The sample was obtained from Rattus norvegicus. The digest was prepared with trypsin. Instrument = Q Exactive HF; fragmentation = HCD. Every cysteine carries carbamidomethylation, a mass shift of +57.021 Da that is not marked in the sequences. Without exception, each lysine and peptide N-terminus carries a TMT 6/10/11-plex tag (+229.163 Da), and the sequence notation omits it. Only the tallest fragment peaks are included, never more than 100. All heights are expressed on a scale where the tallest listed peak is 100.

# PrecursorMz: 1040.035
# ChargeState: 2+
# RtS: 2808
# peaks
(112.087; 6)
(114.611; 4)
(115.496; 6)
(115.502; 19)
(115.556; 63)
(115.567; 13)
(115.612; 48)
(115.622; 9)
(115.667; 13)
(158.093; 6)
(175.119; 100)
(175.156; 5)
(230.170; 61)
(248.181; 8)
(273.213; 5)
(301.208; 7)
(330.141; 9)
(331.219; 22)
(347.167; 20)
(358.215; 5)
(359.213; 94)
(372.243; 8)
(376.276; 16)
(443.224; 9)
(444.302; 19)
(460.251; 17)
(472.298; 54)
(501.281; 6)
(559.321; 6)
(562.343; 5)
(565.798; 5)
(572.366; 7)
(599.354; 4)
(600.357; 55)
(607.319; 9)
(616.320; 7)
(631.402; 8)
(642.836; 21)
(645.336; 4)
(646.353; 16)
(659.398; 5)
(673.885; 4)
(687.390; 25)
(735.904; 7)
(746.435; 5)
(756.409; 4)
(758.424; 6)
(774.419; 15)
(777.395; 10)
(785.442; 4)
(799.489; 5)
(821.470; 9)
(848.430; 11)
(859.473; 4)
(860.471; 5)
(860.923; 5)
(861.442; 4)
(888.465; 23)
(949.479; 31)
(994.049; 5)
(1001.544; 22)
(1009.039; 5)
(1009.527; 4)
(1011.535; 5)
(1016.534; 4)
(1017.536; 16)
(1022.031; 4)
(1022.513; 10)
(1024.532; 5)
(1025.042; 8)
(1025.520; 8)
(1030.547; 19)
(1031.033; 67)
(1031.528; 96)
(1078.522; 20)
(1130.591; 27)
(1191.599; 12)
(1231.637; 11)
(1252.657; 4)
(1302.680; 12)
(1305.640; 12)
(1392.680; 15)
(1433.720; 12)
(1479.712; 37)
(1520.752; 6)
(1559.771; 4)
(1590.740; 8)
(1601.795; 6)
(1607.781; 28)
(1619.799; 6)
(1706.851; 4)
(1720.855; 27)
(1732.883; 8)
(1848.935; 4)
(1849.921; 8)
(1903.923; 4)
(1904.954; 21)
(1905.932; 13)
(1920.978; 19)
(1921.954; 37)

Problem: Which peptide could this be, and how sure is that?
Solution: EIQSSNLETAMSVIGDR (confident)

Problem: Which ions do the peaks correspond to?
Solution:
112.087 → R-NH3 immonium
158.093 → y1-NH3
175.119 → y1
230.170 → whole tag
330.141 → y3-NH3
331.219 → a1
347.167 → y3
359.213 → b1
443.224 → y4-NH3
444.302 → a2
460.251 → y4
472.298 → b2
559.321 → y5
572.366 → a3
600.357 → b3
646.353 → y6
659.398 → a4
687.390 → b4
756.409 → b5-H2O
774.419 → b5
777.395 → y7
848.430 → y8
860.471 → a6
860.923 → y16(2+)
888.465 → b6
949.479 → y9
1001.544 → b7
1031.033 → precursor-H2O(2+)
1031.528 → precursor-NH3(2+)
1078.522 → y10
1130.591 → b8
1191.599 → y11
1231.637 → b9
1302.680 → b10
1305.640 → y12
1392.680 → y13
1433.720 → b11
1479.712 → y14
1520.752 → b12
1590.740 → y15-NH3
1601.795 → b13-H2O
1607.781 → y15
1720.855 → y16
1904.954 → b16

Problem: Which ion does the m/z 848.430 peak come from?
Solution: It is y8 at m/z 848.430: the last 8 residues (AMSVIGDR), charge 1+.

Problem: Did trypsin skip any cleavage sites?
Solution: No, none.

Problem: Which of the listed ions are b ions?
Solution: b1, b2, b3, b4, b5, b6, b7, b8, b9, b10, b11, b12 and b16.

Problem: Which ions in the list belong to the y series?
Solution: y1, y3, y4, y5, y6, y7, y8, y9, y10, y11, y12, y13, y14, y15 and y16.